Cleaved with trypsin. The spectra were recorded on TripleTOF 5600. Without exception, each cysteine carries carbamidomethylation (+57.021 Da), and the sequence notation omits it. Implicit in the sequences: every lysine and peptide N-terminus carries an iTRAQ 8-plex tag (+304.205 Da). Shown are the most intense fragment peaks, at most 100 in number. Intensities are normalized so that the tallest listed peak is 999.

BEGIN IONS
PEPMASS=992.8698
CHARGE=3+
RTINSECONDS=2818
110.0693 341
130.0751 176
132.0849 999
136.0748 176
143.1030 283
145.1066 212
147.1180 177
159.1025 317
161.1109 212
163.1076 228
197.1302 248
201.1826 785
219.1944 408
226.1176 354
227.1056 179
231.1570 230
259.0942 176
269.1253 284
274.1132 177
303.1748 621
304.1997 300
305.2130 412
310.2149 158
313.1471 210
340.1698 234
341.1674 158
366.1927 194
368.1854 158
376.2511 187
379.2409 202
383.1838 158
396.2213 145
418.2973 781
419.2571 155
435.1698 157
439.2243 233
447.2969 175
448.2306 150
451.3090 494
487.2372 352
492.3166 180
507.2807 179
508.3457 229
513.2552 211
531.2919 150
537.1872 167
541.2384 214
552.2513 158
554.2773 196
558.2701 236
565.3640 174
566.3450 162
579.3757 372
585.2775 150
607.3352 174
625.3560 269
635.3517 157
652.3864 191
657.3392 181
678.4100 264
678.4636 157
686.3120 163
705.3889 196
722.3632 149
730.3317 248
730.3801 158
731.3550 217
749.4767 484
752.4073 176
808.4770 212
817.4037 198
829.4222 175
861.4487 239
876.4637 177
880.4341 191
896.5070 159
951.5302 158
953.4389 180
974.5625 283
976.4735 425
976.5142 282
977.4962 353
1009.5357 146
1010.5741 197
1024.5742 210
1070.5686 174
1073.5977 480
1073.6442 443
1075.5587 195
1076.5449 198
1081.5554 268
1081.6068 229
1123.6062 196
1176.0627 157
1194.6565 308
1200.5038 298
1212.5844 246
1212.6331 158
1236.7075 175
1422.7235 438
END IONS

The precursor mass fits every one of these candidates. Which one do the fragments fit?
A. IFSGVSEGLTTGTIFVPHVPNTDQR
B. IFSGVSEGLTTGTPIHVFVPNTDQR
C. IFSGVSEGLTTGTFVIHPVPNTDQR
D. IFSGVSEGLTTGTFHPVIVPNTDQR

B
Matches (b and y ions) = 9 for A, 13 for B, 9 for C and 9 for D.

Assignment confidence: 99%
Fragment ions:
* 110.0693 = imm H
* 303.1748 = y2
* 305.2130 = tag ion
* 418.2973 = b1
* 565.3640 = b2
* 652.3864 = b3
* 808.4770 = b5
* 829.4222 = y7
* 951.5302 = b16^2
* 976.4735 = y8
* 1024.5742 = b7
* 1075.5587 = y9
* 1076.5449 = y20-NH3^2
* 1194.6565 = b9
* 1212.6331 = y10
* 1422.7235 = y12